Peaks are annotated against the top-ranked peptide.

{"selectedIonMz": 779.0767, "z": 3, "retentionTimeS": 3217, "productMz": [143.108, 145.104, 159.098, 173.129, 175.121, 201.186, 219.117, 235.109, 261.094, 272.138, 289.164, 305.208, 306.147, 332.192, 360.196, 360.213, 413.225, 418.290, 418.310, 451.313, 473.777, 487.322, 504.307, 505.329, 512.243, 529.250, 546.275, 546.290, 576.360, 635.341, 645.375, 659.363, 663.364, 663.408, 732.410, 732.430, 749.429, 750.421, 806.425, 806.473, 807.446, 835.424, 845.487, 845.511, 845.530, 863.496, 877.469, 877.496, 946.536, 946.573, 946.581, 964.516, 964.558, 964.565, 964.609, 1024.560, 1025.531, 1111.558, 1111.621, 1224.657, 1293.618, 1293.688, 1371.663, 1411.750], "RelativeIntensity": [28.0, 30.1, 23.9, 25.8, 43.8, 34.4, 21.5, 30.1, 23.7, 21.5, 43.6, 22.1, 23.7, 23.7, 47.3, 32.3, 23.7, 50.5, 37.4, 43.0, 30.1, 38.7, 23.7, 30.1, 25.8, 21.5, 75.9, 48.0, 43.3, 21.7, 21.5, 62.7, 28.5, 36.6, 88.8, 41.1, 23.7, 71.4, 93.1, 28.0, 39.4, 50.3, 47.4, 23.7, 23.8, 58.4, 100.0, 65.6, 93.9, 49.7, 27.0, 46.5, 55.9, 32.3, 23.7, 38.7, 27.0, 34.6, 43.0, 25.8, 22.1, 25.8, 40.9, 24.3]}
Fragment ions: y1+ (175.121), internal SF (235.109), y3-NH3+ (272.138), y3+ (289.164), internal SFA (306.147), y4+ (360.196), b1+ (418.290), b2-H2O+ (487.322), b2+ (505.329), y5-NH3+ (529.250), y5+ (546.275), b3+ (576.360), b4-H2O+ (645.375), y6+ (659.363), b4+ (663.408), b5-H2O+ (732.410), b5+ (750.421), y7+ (806.425), b6-H2O+ (845.511), y8+ (877.469), b7-H2O+ (946.536), b7+ (964.565), y10+ (1111.558), b9+ (1224.657), b10-H2O+ (1293.688), y12+ (1371.663)
Call: [iTRAQ8plex]-LSASSLTMESFAFLWAGGR
Estimated confidence: 99%
Chemical formula: C99[13C]7H163N26[15N]O30S | Monoisotopic mass: 2334.1985 Da | Explained intensity: 49% | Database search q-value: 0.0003 | From protein: Uncharacterized protein (HNRNPU, A0ABI7WM29) | Location: 306-324 | Species: Felis catus | Measured neutral mass: 2334.208 Da | Residues whose order the peaks leave open: L6-T7, M8-E9, S10-F11

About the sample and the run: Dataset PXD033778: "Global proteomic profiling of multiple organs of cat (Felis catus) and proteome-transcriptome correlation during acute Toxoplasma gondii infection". Sampled organism(s): Felis catus. Conditions of this sample: time: 7 days post-infection. Enzymatic digestion was performed using trypsin. MS instrument: TripleTOF 5600.